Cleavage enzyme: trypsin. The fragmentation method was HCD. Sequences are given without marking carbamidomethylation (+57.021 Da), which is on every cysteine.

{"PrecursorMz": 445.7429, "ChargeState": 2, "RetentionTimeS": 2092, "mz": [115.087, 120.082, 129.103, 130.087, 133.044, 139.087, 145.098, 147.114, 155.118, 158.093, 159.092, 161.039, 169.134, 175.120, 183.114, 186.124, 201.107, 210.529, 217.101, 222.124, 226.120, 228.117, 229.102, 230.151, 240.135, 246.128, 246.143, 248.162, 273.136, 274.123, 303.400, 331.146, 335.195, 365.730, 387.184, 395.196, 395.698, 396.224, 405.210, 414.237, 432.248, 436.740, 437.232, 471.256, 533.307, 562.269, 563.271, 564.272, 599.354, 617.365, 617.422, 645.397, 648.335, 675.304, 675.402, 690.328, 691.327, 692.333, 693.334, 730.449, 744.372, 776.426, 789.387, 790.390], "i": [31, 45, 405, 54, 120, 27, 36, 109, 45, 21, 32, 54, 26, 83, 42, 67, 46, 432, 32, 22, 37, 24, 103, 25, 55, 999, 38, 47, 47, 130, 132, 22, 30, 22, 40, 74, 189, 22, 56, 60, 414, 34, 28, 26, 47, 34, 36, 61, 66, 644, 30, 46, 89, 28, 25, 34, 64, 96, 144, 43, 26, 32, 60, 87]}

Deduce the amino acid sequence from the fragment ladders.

The precursor at m/z 445.7429 with charge 2+ has a neutral mass of 889.471 Da.

Start at 19.018 (water plus a proton) and follow the y series from the C-terminus:
y1 147.114: +128.096 = K
y2 248.162: +101.048 = T
y3 335.195: +87.033 = S
y4 432.248: +97.053 = P
y6 617.365: +185.117 = a gap that fits G + K (order open)
y7 730.449: +113.084 = L/I
Going from the last y ion to the whole peptide (MH+): 160.03 = C(+57.02)

Take a proton (1.007) as the start and read the b series from the N-terminus:
b2 274.123: +273.116 = a gap that fits C(+57.02) + L/I, or S + W (order open)
b3 331.146: +57.023 = G
b? 744.372: +413.226 = an unresolved gap
From: last b ion; to: whole peptide (MH+ - H2O); difference: 128.10 = K

Given the precursor mass, the b ion at 331.146 and the y ion at 432.248 break bonds that are 128.09 apart: K

Match: CIGKPSTK, calculated mass 889.469 Da. The ladders do not distinguish L from I.

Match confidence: 99%
Labelled peaks: 246.13 a2; 617.37 y6; 432.25 y4; 129.10 y1-H2O; 274.12 b2; 133.04 a1; 147.11 y1; 186.12 internal GK; 599.35 y6-H2O; 414.24 y4-H2O; 130.09 y1-NH3; 248.16 y2; 730.45 y7; 436.74 precursor-H2O^2+; 335.20 y3; 437.23 precursor-NH3^2+; 744.37 b7; 230.15 y2-H2O; 331.15 b3; 365.73 y7^2+